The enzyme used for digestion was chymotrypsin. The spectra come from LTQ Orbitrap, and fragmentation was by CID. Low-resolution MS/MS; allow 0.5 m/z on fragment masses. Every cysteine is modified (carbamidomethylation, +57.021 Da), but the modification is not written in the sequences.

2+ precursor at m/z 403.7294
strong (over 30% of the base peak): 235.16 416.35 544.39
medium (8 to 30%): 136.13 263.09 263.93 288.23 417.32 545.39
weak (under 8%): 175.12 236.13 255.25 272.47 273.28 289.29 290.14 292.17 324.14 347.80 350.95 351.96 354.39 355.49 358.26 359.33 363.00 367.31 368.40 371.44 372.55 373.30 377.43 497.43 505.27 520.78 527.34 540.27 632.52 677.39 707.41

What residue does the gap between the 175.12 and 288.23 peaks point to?
The distance between the peaks is 113.11, which fits the residue mass of leucine or isoleucine (L/I), 113.08.

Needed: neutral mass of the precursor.
The expression (m/z − 1.00728) × 2 evaluates to 805.444 Da.

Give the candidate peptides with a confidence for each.
VYQGAIR, probability 99%

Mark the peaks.
  175.12 y1
  288.23 y2
  359.33 y3
  416.35 y4
  544.39 y5
  707.41 y6
  354.39 y6++
  263.09 b2
  527.34 y5-NH3
  235.16 a2
  136.13 imm. Y
  417.32 y4 isotope
  545.39 y5 isotope

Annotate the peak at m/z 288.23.
m/z 288.23 is labelled y2, which refers to the last 2 residues (IR), charge 1+.

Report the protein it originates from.
Apolipoprotein B-100 (APOB, P04114), residues 4115 to 4121.

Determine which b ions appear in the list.
b2.

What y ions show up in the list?
y1, y2, y3, y4, y5 and y6.